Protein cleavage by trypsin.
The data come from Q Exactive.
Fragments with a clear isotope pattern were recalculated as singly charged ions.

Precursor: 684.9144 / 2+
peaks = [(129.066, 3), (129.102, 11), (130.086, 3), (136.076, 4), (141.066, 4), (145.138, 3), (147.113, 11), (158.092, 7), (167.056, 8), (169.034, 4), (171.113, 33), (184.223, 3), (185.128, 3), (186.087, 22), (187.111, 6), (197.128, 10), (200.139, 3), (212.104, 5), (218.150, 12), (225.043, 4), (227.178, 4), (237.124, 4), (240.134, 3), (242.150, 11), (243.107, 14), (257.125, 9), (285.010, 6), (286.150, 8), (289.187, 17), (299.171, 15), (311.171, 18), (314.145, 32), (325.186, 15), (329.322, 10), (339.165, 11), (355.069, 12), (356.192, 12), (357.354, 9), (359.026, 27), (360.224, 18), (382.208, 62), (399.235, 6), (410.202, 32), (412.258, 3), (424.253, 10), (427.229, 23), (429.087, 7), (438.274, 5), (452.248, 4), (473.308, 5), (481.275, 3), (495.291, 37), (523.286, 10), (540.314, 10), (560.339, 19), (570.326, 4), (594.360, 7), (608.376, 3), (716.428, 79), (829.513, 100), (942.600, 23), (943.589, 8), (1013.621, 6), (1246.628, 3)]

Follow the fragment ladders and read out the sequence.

Taking the precursor at m/z 684.9144 with its charge of 2+, we get a neutral mass of 1367.814 Da.

The y ions, taken from the C-terminus, build up from water plus a proton (19.018):
y1 147.113: +128.095 = K
y2 218.150: +71.037 = A
y3 289.187: +71.037 = A
y4 360.224: +71.037 = A
y5 473.308: +113.084 = L/I
y6 560.339: +87.031 = S
y ion 716.428: +156.089 = possibly R, or G + V
y ion 829.513: +113.085 = L/I
y ion 942.600: +113.087 = L/I
Step from the last y ion to MH+: 426.22 = an open gap

Stepping through the b ions from the N-terminus, beginning from a proton (1.007):
b2 171.113: +170.106 = possibly A + V, or G + L/I
b3 242.150: +71.037 = A
b4 356.192: +114.042 = N
b5 427.229: +71.037 = A
b6 540.314: +113.085 = L/I

Sequence with mass gaps: [170.106]ANALL[156.089]SLAAAK. L stands for leucine or isoleucine, which have the same mass.

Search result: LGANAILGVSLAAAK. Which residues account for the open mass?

LG accounts for the 170.106 gap (calc. 170.106).
GV accounts for the 156.089 gap (calc. 156.090).
Peptide mass: 1367.814 Da (calculated).

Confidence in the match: 99%
Fragment annotation: 129.066 int. GA; 129.102 y1-H2O; 130.086 y1-NH3; 147.113 y1; 158.092 int. AN-CO; 171.113 b2; 185.128 int. AI; 186.087 int. AN; 200.139 y2-H2O; 218.150 y2; 242.150 b3; 243.107 int. GAN; 257.125 int. ANA; 289.187 y3; 299.171 int. NAI; 314.145 int. GANA; 339.165 b4-NH3; 356.192 b4; 360.224 y4; 399.235 a5; 410.202 b5-NH3; 412.258 int. NAIL; 427.229 b5; 473.308 y5; 523.286 b6-NH3; 540.314 b6; 560.339 y6; 716.428 y8; 829.513 y9; 942.600 y10